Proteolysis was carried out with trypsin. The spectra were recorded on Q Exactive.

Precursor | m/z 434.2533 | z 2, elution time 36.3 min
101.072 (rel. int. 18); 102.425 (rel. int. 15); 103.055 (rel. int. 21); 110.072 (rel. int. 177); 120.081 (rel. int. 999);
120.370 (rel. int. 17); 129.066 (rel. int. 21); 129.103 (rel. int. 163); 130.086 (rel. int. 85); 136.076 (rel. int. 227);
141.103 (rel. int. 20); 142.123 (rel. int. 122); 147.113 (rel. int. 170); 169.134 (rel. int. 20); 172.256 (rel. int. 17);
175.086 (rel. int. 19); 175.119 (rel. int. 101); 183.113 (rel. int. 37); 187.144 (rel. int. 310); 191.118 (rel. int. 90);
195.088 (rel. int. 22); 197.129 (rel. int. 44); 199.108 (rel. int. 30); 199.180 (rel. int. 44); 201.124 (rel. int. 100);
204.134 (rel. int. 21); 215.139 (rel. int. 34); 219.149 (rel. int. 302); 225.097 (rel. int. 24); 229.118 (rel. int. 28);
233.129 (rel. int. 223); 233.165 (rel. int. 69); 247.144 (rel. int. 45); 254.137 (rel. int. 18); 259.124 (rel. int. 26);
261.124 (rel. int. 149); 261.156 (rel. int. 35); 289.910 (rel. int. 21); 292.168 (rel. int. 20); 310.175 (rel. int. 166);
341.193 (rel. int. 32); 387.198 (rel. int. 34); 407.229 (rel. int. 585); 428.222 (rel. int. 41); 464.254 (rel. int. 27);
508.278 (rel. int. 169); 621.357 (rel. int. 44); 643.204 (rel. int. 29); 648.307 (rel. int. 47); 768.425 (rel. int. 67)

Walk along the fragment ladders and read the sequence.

The neutral mass of the precursor (m/z 434.2533, 2+) is 866.492 Da.

y ions read from the C-terminal end; the starting point is water plus a proton (19.018):
y1 147.113: +128.095 = K
y2 310.175: +163.062 = Y
y3 407.229: +97.054 = P
y4 508.278: +101.049 = T
y5 621.357: +113.079 = L/I
y6 768.425: +147.068 = F
Taking the last y ion from MH+ leaves 99.07 = V

The peptide that matches is VFITPYK, with a calculated mass of 866.490 Da. The ladders do not distinguish L from I.

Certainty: 99%
Ion assignments:
  120.081 Imm-F
  129.103 y1-H2O+
  130.086 y1-NH3+
  136.076 Imm-Y
  147.113 y1+
  187.144 int(IT-CO)
  197.129 int(IT-H2O)
  199.108 int(TP)
  215.139 int(IT)
  219.149 a2+
  233.129 int(PY-CO)
  247.144 b2+
  261.124 int(PY)
  310.175 y2+
  407.229 y3+
  508.278 y4+
  621.357 y5+
  768.425 y6+